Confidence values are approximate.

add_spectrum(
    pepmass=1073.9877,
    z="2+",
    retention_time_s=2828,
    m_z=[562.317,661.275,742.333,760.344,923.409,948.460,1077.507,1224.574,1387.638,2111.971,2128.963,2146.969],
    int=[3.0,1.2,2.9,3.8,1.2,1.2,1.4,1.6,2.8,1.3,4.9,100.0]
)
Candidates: {"GAGETSGTVYFEQEEGSATVK": "90%"}
PTMs: none; Molecular formula: C91H139N23O37; Theoretical neutral mass: 2145.9702 Da; Error: -4.4 ppm; Backbone bonds with an ion: 6 of 20; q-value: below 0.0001; Neutral mass: 2145.961 Da
Annotation:
mz,ion
562.32,y(6)
661.28,b(8)
742.33,b(9)-H2O
760.34,b(9)
923.41,b(10)
948.46,y(9)
1077.51,y(10)
1224.57,y(11)
1387.64,y(12)
2146.97,parent

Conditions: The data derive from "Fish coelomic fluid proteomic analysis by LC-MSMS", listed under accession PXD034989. Protease for the digest: trypsin. The measurements were made on timsTOF Pro.